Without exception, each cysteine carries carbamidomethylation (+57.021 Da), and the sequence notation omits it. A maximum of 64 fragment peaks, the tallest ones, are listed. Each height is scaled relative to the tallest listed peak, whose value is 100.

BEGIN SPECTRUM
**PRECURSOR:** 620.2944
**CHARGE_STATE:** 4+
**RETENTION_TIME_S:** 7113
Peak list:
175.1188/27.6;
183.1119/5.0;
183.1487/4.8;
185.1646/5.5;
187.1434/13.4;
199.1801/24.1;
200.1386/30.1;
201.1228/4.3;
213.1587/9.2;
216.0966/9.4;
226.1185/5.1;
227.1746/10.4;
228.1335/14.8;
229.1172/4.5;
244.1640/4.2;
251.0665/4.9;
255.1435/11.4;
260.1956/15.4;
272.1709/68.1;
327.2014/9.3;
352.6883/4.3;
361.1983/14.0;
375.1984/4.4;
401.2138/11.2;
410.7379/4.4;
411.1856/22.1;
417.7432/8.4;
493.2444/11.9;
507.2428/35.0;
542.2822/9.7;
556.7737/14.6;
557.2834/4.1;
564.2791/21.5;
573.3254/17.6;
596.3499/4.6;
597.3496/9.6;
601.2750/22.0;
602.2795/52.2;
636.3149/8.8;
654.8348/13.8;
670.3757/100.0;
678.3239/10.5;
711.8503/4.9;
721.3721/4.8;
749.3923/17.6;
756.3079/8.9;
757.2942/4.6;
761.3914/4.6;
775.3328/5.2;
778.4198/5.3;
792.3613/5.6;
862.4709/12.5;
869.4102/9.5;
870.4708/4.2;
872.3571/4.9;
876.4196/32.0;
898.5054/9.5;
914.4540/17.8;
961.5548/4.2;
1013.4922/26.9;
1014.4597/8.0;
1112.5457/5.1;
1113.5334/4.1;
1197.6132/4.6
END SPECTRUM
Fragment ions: 175.1188 y1 +R | 272.1709 y2 +P | 401.2138 y3 +E | 564.2791 y4 +Y | 678.3239 y5 +N | 792.3613 y6 +N | 761.3914 b6 | 876.4196 b7 +D | 507.2428 b8^2 +H | 1112.5457 b9 +V | 556.7737 b9^2 | 255.1435 y2-NH3 | 775.3328 y6-NH3 | 654.8348 b11-H2O^2 | 216.0966 a2
Possible peptides:
- DQTIRFDHVITNMNNNYEPR via the M+1 peak [weak]
- DQTIRFDHVITN[Deamidated]MNNNYEPR [very weak]
- DQTIRFDHVITNMN[Deamidated]NNYEPR [very weak]
Taxon: Homo sapiens
Measured neutral mass: 2477.148 Da (M+1 peak)

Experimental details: The material is from Homo sapiens. Conditions of this sample: material: colon mucosa biopsy; clinical group: rheumatoid arthritis, gastrointestinal healthy; method: label-free LC-MS/MS, Q Exactive Plus, positive DDA. The digestion used trypsin. Dissociation method: HCD.